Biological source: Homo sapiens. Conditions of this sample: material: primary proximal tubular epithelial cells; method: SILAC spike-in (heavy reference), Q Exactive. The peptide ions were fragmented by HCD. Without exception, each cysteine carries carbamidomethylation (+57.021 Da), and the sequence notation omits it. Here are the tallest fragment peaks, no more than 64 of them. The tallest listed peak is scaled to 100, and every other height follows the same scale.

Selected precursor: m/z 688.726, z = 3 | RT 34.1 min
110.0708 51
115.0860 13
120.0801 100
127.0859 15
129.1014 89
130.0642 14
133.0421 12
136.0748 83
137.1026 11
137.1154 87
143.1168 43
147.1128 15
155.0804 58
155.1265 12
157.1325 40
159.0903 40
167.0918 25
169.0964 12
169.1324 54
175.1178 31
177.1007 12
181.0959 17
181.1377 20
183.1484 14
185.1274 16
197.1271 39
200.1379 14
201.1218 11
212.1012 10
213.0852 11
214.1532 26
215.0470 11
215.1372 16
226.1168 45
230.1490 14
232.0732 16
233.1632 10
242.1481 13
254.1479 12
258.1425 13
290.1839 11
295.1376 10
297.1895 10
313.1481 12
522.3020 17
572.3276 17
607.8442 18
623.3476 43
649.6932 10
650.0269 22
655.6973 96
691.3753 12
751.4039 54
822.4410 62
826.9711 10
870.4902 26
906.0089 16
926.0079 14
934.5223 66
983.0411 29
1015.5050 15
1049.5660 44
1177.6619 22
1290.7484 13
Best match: VPGASSFKLKNLAQTYLAR
Est. probability: 99%
Also possible: none
Mods: none
Chemical formula: C94H154N26O26
Theoretical neutral mass: 2063.1528 Da
Intensity explained: 57%
Fragment ions:
175.1178: y1
522.3020: y4
623.3476: y5
751.4039: y6
822.4410: y7
1049.5660: y9
1177.6619: y10
1290.7484: y11
826.9711: y14^2
870.4902: y15^2
906.0089: y16^2
934.5223: y17^2
983.0411: y18^2
655.6973: y18^3
197.1271: b2
254.1479: b3
926.0079: y17-17^2
169.1324: a2
127.0859: internal-PG-28
155.0804: internal-PG
157.1325: internal-LA-28
185.1274: internal-LA
226.1168: internal-PGA
313.1481: internal-PGAS
120.0801: imm(F)
136.0748: imm(Y)